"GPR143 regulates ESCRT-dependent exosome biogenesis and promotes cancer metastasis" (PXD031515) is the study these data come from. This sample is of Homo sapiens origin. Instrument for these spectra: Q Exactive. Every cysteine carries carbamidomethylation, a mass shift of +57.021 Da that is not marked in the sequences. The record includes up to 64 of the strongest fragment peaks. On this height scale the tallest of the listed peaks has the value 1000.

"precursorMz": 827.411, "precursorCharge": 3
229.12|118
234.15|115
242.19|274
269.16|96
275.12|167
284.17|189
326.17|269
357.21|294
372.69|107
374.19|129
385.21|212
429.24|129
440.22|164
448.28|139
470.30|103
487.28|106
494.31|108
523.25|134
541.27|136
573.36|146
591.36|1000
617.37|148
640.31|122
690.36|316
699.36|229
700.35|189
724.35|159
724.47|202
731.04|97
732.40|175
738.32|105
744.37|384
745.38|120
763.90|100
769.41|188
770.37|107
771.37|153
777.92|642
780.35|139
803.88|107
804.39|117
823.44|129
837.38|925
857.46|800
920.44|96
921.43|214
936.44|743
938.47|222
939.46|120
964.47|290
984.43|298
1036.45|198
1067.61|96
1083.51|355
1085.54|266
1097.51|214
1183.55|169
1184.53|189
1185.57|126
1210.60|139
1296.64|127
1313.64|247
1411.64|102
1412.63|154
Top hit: HHVIQELPLDNTFVGGCDTLSK
Reliability: secure
Other candidates: none in contention
Calculated monoisotopic mass: 2479.2166 Da; Intensity explained: 43%; Cleavages seen: 13 of 21; Protein match: Protocadherin-9 (PCDH9, Q9HC56); Residues: 961-982; Species: Homo sapiens; Observed mass: 2479.211 Da
What each peak is: 837.38 y8+, 857.46 b7+, 936.44 y9+, 744.37 b6+, 1083.51 y10+, 690.36 b12-H2O++, 326.17 internal PLD, 699.36 b12++, 1184.53 y11+, 275.12 b2+, 440.22 internal PLDN, 780.35 y7+, 448.28 y4+, 374.19 b3+, 429.24 b7++, 1296.64 b11+, 745.38 b6+ 13C, 804.39 y15-NH3++ 13C, 234.15 y2+, 803.88 y15-NH3++, 372.69 b6++, 487.28 b4+, 763.90 b13-H2O++, 1067.61 b9+